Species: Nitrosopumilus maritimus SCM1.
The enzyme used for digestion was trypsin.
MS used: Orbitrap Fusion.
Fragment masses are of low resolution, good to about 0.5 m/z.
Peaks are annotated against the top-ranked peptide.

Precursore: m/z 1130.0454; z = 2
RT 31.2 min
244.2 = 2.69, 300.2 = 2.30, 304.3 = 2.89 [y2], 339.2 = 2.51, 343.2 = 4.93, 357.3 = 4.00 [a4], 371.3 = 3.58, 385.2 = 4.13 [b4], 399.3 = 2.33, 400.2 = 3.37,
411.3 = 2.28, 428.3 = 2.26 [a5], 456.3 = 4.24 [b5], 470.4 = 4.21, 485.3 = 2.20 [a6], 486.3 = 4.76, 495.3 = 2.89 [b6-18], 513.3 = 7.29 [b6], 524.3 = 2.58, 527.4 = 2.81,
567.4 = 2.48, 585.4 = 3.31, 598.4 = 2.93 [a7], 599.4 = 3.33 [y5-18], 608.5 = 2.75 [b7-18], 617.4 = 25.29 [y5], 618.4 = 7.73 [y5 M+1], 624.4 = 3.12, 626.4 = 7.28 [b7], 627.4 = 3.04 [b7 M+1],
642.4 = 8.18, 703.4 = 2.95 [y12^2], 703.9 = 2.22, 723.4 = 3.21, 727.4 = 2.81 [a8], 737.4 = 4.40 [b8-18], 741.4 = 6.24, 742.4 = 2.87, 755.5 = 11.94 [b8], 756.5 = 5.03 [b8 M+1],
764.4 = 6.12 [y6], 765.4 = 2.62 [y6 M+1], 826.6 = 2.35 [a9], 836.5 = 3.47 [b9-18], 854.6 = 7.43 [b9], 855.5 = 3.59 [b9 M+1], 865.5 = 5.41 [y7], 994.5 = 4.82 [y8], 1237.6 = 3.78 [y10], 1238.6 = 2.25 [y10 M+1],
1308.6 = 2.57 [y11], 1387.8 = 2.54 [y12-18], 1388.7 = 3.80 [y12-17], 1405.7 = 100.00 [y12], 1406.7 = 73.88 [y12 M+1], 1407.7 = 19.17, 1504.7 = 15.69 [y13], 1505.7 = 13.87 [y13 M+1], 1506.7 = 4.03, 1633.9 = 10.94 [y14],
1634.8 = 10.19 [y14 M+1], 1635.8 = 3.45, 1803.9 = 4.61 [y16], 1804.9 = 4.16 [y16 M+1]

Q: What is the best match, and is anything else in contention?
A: GVIDAGLEVPANEETFPSEER
P(correct): 0.99
Other contenders: -